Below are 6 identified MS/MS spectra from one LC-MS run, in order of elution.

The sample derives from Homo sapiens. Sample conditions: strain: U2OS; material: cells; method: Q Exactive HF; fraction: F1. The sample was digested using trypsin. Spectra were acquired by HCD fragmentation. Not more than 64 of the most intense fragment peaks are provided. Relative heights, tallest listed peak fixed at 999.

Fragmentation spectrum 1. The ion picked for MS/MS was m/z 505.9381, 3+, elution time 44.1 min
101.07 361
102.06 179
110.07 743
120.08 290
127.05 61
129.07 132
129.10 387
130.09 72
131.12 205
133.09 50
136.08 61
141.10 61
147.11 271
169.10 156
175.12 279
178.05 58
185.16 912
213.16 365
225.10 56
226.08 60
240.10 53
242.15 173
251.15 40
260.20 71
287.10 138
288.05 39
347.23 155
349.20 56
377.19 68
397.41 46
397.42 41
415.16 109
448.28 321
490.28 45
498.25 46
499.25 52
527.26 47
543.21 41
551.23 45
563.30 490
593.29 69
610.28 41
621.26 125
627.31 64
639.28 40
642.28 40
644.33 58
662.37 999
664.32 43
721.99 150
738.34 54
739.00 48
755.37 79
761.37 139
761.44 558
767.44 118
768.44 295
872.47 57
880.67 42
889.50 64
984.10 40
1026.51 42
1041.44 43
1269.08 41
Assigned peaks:
147.11,y1
260.20,y2
347.23,y3
448.28,y4
563.30,y5
662.37,y6
761.44,y7
889.50,y8
213.16,b2
499.25,b5
627.31,b6
755.37,b7
129.10,y1-H2O
130.09,y1-NH3
872.47,y8-NH3
610.28,b6-NH3
738.34,b7-NH3
185.16,a2
287.10,int(N(deam)GN)
415.16,int(N(deam)GNQ)
101.07,imm. Q
Ranking:
1) VLN(deam)GNQQVVDTSLK | probable, 85%
2) VLNGN(deam)QQVVDTSLK | unlikely, 10%
The peaks do not settle the modification site.

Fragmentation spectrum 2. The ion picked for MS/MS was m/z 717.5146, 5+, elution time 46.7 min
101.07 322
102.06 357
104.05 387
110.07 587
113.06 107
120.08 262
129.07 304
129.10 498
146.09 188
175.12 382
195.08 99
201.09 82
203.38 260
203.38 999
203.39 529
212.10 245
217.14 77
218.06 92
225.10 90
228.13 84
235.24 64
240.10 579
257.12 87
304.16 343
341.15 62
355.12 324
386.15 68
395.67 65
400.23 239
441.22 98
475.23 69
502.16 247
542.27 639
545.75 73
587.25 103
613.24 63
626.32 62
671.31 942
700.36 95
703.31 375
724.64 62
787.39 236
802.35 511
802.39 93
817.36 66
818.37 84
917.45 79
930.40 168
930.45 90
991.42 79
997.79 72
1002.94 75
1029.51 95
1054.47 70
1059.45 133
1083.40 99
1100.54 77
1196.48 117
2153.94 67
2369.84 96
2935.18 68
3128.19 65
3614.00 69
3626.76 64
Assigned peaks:
175.12,y1
304.16,y2
441.22,y3
542.27,y4
671.31,y5
802.35,y6
930.40,y7
1059.45,y8
257.12,b2
240.10,b2-NH3
355.12,b3-NH3
502.16,b4-NH3
1083.40,b9-NH3
1196.48,b10-NH3
101.07,a1
225.10,int(SH)
102.06,imm. E
104.05,imm. M
110.07,imm. H
Ranking:
1) QQDM(ox)ISHDELMVHEETVKNDEEQMETHER | probable, 90%

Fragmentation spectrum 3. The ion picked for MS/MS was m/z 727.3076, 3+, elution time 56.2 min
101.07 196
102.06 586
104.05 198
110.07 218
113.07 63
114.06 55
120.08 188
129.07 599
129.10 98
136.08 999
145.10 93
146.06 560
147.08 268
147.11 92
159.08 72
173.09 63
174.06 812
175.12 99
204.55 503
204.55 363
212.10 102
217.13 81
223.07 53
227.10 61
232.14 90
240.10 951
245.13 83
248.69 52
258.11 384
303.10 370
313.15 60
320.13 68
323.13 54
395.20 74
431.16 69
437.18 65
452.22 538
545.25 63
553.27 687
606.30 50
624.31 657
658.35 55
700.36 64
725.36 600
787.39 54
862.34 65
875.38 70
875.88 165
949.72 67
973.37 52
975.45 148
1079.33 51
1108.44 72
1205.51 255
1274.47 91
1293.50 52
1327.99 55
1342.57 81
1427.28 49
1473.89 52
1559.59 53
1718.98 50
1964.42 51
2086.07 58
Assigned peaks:
175.12,y1
232.14,y2
395.20,y3
452.22,y4
553.27,y5
624.31,y6
725.36,y7
975.45,y9
1205.51,y11
1342.57,y12
875.38,y15++
174.06,b1
303.10,b2
431.16,b3
606.30,y6-H2O
1274.47,b10-H2O
146.06,a1
145.10,int(TA-CO)
159.08,int(TG)
173.09,int(TA)
217.13,int(PF-CO)
240.10,int(EQ-H2O)
245.13,int(PF)
258.11,int(EQ)
545.25,int(PFYH)
101.07,imm. Q
102.06,imm. E
104.05,imm. M
110.07,imm. H
120.08,imm. F
136.08,imm. Y
Ranking:
1) (ac)-MEQPFYHDDSYTATGYGR | confident, 99%

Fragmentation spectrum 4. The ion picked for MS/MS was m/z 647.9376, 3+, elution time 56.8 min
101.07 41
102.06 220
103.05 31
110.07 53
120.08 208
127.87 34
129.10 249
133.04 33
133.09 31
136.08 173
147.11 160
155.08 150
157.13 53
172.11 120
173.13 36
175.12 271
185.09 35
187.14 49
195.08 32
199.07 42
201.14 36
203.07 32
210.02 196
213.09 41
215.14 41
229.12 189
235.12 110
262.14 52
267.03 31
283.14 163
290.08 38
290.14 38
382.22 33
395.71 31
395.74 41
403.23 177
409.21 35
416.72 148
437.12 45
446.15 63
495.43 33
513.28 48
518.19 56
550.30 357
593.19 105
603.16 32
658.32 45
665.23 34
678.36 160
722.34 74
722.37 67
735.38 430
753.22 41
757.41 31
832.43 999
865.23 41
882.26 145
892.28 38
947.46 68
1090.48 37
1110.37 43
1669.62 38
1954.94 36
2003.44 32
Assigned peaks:
175.12,y1
290.14,y2
403.23,y3
550.30,y4
678.36,y5
735.38,y6
832.43,y7
416.72,y7++
947.46,y8
203.07,b2
446.15,b4
593.19,b5
753.22,b6
882.26,b7
1110.37,b9
865.23,b7-NH3
155.08,int(PG)
185.09,int(DP-CO)
213.09,int(DP)
229.12,int(LD)
283.14,int(PGQ)
290.08,int(C(cam)E)
437.12,int(EM(ox)C(cam))
518.19,int(C(cam)ELD)
658.32,int(PGQFID)
101.07,imm. Q
102.06,imm. E
120.08,imm. F
133.04,imm. C(cam)
Ranking:
1) SDNEM(ox)C(cam)ELDPGQFIDR | confident, 99%

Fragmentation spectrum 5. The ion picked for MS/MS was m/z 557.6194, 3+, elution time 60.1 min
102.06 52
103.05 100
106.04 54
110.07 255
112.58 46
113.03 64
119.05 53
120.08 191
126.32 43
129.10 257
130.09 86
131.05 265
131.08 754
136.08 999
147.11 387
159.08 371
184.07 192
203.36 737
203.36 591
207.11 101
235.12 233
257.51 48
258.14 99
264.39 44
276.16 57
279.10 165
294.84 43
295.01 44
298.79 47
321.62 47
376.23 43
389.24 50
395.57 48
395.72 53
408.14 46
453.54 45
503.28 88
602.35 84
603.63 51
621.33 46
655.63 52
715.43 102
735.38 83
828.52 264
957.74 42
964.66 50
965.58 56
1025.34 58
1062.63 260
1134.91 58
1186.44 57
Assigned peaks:
147.11,y1
276.16,y2
389.24,y3
503.28,y4
602.35,y5
715.43,y6
828.52,y7
965.58,y8
1062.63,y9
735.38,y12++
131.05,b1
129.10,y1-H2O
130.09,y1-NH3
258.14,y2-H2O
184.07,b2-H2O
103.05,a1
235.12,int(PH)
279.10,int(YD)
408.14,int(YDE)
102.06,imm. E
110.07,imm. H
136.08,imm. Y
Ranking:
1) (carb)-SAYDEPHLLVNIEK | confident, 99%

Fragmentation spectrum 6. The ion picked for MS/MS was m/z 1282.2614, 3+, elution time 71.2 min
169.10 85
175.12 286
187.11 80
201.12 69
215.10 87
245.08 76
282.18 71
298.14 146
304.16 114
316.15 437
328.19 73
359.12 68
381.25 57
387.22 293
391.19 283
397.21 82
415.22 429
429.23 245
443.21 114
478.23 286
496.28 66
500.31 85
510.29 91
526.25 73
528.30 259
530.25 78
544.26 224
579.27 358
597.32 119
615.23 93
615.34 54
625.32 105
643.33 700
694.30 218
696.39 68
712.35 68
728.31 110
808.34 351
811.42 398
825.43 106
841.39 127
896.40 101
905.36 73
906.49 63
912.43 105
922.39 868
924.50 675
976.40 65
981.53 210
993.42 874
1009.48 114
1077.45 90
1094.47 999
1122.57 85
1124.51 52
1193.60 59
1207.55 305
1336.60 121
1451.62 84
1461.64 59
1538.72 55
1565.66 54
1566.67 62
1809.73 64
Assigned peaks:
175.12,y1
304.16,y2
391.19,y3
478.23,y4
579.27,y5
694.30,y6
808.34,y7
922.39,y8
993.42,y9
1094.47,y10
1207.55,y11
1336.60,y12
1451.62,y13
1565.66,y14
1809.73,y16
201.12,b2
316.15,b3
415.22,b4
528.30,b5
643.33,b6
811.42,b8
924.50,b9
981.53,b10
1538.72,b15
976.40,y9-NH3
1077.45,y10-NH3
298.14,b3-H2O
397.21,b4-H2O
510.29,b5-H2O
625.32,b6-H2O
906.49,b9-H2O
387.22,a4
500.31,a5
615.34,a6
169.10,int(PA)
187.11,int(DV-CO)
215.10,int(DV)
245.08,int(DE)
282.18,int(PAL)
328.19,int(DVL)
359.12,int(DEN)
429.23,int(TDVL)
443.21,int(DVLD)
1566.67,y14 isotope
Ranking:
1) VTDVLDPALGPSDEELLASLDENDELTANNDTSSER | confident, 99%